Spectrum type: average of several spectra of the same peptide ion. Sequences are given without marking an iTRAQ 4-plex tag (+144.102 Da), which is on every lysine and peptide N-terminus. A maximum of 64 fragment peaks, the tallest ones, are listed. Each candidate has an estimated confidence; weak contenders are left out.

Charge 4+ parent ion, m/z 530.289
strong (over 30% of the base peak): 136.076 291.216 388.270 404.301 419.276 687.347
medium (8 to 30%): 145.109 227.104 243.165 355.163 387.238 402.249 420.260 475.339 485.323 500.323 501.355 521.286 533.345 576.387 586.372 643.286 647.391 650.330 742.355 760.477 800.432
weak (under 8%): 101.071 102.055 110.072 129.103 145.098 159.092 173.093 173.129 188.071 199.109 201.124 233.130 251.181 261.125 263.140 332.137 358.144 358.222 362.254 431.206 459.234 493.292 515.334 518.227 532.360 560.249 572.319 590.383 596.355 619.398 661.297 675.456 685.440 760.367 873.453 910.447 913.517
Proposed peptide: VNYEPYLTAYDLIGAK, probability 0.99
Mods: only the fixed ones
Chemical formula: C94[13C]6H152N20[15N]2O28
Theoretical neutral mass: 2117.1288 Da
Bond coverage: 9 of 15
Order not shown by the fragments: V1-N2, P5-Y6, L7-Y10, D11-L12
Assignments:
291.22  y1
419.28  y3
136.08  Imm-Y
650.33  b4
402.25  y3-NH3
760.48  y6
145.11  cleaved tag
521.29  b3
102.06  Imm-E
910.45  b6
532.36  y4
362.25  y2
493.29  a3
515.33  y4-NH3
358.22  b2

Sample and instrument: Derived from Plasmodium falciparum. Fragmentation was done with HCD.